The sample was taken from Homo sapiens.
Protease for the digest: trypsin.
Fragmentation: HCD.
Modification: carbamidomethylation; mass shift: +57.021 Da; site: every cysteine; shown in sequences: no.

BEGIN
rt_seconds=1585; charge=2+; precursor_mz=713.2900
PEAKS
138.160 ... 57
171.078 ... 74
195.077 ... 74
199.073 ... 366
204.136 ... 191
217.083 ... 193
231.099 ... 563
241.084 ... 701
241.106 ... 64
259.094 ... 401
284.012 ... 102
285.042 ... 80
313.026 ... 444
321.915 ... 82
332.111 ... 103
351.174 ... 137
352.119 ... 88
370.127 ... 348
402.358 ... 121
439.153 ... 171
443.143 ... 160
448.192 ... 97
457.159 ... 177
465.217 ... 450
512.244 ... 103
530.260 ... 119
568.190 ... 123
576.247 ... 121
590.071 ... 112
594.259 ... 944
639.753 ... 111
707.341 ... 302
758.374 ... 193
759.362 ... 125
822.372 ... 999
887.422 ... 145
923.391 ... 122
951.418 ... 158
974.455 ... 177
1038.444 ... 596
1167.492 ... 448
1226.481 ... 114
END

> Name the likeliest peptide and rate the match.
EEESEDIENM(ox)GK (confidence 90%)

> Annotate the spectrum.
199.073 is ES-H2O internal; 204.136 is y2+; 217.083 is ES internal; 231.099 is a2+; 241.084 is b2-H2O+; 259.094 is b2+; 332.111 is SED internal; 351.174 is y3+; 370.127 is b3-H2O+; 448.192 is y4-NH3+; 457.159 is b4-H2O+; 465.217 is y4+; 530.260 is y5-CH4SO+; 576.247 is y5-H2O+; 594.259 is y5+; 707.341 is y6+; 758.374 is y7-CH4SO+; 822.372 is y7+; 887.422 is y8-CH4SO+; 951.418 is y8+; 974.455 is y9-CH4SO+; 1038.444 is y9+; 1167.492 is y10+

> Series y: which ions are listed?
y2, y3, y4, y5, y6, y7, y8, y9 and y10.